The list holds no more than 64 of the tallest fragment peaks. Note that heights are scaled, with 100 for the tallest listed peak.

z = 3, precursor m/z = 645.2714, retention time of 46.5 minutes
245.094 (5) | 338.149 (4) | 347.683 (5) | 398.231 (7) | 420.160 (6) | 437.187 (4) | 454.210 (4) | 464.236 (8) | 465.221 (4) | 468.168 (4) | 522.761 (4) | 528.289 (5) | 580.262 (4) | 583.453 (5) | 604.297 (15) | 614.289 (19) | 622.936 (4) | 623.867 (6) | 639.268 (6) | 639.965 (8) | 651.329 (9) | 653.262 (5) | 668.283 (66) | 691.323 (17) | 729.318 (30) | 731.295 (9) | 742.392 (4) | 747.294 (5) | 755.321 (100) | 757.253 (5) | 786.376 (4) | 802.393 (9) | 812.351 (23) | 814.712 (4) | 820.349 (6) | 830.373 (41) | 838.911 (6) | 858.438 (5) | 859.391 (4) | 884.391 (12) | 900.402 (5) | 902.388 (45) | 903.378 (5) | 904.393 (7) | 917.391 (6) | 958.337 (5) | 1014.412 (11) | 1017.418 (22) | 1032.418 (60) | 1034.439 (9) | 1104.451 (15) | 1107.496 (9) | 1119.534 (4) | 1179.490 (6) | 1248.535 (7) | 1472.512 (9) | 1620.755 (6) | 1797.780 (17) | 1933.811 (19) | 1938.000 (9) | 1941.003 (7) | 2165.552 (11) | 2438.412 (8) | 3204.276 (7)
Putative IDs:
1. HIFSEDTSDFSGM[Oxidation]SETK, 99%
Modified residues: oxidation on M13
Molecular formula: C81H120N20O33S
Monoisotopic mass: 1932.8047 Da
Backbone bonds with an ion: 8 of 16
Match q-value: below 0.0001
From protein: Serpin B5 (SERPINB5, P36952)
Taxon: Homo sapiens
Observed mass: 1932.792 Da
Interpreted peaks: 755.321 = y7 | 668.283 = y6 | 1032.418 = b9 | 902.388 = y8 | 830.373 = b7 | 729.318 = b6 | 812.351 = b7-18 | 1017.418 = y9 | 614.289 = b5 | 1933.811 = prec | 691.323 = y7-64 | 1104.451 = y10 | 884.391 = y8-18 | 1014.412 = b9-18 | 464.236 = y4 | 1248.535 = b11-18 | 639.268 = prec-18^3 | 917.391 = b8 | 1179.490 = b10 | 653.262 = b12-18^2

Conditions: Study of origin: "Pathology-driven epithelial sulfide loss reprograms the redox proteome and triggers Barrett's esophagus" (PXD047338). The sample is from Homo sapiens. Recorded for this sample: material: esophageal biopsy. Protein cleavage by trypsin. Spectra were acquired on timsTOF Pro 2.